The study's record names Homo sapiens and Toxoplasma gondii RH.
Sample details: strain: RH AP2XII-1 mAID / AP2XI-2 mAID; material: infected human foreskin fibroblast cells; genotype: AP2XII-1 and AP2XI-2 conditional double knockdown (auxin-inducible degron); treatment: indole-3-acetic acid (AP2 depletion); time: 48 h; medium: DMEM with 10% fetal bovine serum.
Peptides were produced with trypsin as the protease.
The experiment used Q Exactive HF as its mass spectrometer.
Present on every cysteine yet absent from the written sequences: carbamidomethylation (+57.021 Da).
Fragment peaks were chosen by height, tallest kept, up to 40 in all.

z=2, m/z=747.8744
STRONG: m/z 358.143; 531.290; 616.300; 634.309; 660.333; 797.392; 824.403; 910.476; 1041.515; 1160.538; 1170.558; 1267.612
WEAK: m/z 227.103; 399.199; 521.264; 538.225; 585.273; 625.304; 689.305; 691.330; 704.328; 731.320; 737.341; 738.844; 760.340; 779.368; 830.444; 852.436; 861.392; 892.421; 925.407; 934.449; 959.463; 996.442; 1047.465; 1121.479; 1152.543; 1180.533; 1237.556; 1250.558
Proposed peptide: LNPEMIHETSAPR, secure
Modified residues: none
Theoretical neutral mass: 1493.7297 Da
Precursor error: +3.1 ppm
Bonds covered: 9 of 12
Species: Toxoplasma gondii
Precursor neutral mass: 1493.734 Da
Labelled peaks: 227.103: int(PE), 358.143: int(PEM), 399.199: y7^2, 521.264: y9^2, 531.290: y5, 585.273: b5, 625.304: y11-18^2, 634.309: y11^2, 660.333: y6, 691.330: y12^2, 797.392: y7, 910.476: y8, 1041.515: y9, 1152.543: b10, 1170.558: y10, 1267.612: y11